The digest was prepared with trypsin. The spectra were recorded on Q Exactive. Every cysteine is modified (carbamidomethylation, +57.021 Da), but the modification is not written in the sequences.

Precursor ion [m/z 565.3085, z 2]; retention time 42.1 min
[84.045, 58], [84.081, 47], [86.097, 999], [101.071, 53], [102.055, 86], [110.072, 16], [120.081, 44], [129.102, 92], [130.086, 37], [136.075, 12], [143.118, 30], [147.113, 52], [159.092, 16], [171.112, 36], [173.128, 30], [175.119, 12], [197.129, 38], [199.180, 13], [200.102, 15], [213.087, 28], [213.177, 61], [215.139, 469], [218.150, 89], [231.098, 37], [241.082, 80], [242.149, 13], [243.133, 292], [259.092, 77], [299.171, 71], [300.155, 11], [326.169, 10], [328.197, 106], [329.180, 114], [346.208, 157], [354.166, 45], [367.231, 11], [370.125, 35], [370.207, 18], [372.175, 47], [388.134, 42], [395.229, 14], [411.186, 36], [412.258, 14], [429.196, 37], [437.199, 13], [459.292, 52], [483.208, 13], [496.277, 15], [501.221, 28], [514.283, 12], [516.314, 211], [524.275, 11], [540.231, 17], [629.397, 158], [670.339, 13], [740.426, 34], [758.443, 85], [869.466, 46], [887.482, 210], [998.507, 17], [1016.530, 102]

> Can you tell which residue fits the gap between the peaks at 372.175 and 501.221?
Here the gap is 129.046, a match for glutamate (E) with its residue mass of 129.043.

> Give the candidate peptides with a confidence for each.
IEEELGIQAK [very strong, 99%]

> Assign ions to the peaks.
Imm-E-18 84.045 | Imm-K-17 84.081 | Imm-L/I 86.097 | Imm-Q 101.071 | Imm-E 102.055 | y1-18 129.102 | y1-17 130.086 | int LG-28 143.118 | y1 147.113 | int LG 171.112 | int QA 200.102 | a2 215.139 | y2 218.150 | int EE-28 231.098 | int EE-18 241.082 | int IQ 242.149 | b2 243.133 | int EE 259.092 | int GIQ 299.171 | int ELG 300.155 | y3-18 328.197 | y3-17 329.180 | y3 346.208 | b3-18 354.166 | int EEE-18 370.125 | int GIQA 370.207 | b3 372.175 | int EEE 388.134 | int LGIQ 412.258 | int EELG 429.196 | y4 459.292 | b4-18 483.208 | b4 501.221 | y5 516.314 | y6 629.397 | y7-18 740.426 | y7 758.443 | y8-18 869.466 | y8 887.482 | y9-18 998.507 | y9 1016.530

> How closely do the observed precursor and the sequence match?
From the calculated m/z, 565.3086, an error of -0.2 ppm follows.

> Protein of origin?
Enolase (DPMN_159151, A0A9D4IQG2), residues 414 to 423.

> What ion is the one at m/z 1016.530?
The peak at m/z 1016.530 is the ion y9, which here means the last 9 residues (EEELGIQAK), charge 1+.